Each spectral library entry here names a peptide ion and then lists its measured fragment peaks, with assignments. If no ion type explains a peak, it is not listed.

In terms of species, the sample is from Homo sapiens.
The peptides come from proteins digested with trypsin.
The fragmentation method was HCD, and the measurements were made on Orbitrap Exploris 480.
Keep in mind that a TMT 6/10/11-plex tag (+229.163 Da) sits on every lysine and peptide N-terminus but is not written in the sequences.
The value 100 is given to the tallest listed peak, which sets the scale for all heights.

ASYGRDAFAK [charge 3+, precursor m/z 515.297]
120.082	76	imm F
136.077	17	imm Y
230.171	100	whole tag
273.214	10	a1
301.209	21	b1
376.278	51	y1
382.718	22	b5 2+
388.242	22	b2
431.720	16	b6-NH3 2+
440.232	51	b6 2+
447.315	94	y2
509.292	6	precursor-H2O 3+
523.311	10	a3
551.305	25	b3
578.821	6	y8 2+
584.804	17	b9 2+
594.384	43	y3
608.328	21	b4
622.340	12	y9 2+
665.423	43	y4
747.405	14	b5-NH3
780.449	24	y5
862.431	74	b6-NH3
879.459	7	b6
933.469	29	b7-NH3
976.547	10	y7-NH3
Confidence in the match: firm

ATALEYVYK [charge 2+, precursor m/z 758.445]
136.076	7	imm Y
230.170	100	whole tag
243.134	2	int. LE
273.212	23	a1
301.207	36	b1
314.170	3	int. ALE
374.259	8	a2
376.275	41	y1
384.245	2	b2-H2O
402.255	32	b2
415.217	2	int. TALE
445.297	11	a3
455.281	6	b3-H2O
473.292	48	b3
539.339	63	y2
558.381	7	a4
586.376	37	b4
638.407	30	y3
687.424	8	a5
715.418	73	b5
749.440	16	precursor-H2O 2+
801.471	38	y4
850.488	11	a6
878.481	54	b6
912.502	4	y5-H2O
930.513	28	y5
949.554	8	a7
977.550	49	b7
1043.595	21	y6
1112.620	2	a8
1114.632	16	y7
1140.610	13	b8
1215.683	25	y8
Confidence in the match: firm